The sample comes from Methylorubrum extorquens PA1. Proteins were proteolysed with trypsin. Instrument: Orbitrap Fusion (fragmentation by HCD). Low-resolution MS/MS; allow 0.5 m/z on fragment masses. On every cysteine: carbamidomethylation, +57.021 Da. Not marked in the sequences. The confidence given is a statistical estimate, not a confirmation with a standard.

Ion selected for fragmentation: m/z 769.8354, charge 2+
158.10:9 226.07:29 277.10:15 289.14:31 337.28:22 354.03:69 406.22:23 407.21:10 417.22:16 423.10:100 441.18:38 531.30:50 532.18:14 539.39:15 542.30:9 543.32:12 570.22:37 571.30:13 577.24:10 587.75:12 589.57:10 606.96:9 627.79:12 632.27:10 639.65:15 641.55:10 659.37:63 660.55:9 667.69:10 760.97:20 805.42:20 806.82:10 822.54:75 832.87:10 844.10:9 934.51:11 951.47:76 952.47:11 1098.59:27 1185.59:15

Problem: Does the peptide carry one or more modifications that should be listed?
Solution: Yes. To report: cyclisation to pyroglutamate on the N-terminus.

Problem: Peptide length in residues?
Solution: 12 amino acid residues.

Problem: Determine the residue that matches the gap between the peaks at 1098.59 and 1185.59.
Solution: The match is serine (S): gap 87.00, residue mass 87.03.

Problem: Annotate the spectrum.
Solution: y2 +NR 289.14, y3 +Q 417.22, y4 +N 531.30, y5 +Q 659.37, y6 +Y 822.54, y7 +E 951.47, y8 +F 1098.59, y9 +S 1185.59, b2 +(pyro)-QN 226.07, b3 +Q 354.03, b4 +S 441.18, y1-NH3 158.10, y6-NH3 805.42, y7-NH3 934.51, b3-NH3 337.28, b4-H2O 423.10, b5-H2O 570.22, parent-H2O++ 760.97, y4 isotope 532.18, y5 isotope 660.55, y7 isotope 952.47

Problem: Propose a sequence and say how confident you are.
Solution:
1. (pyro)-QNQSFEYQNQNR, near certain, 99%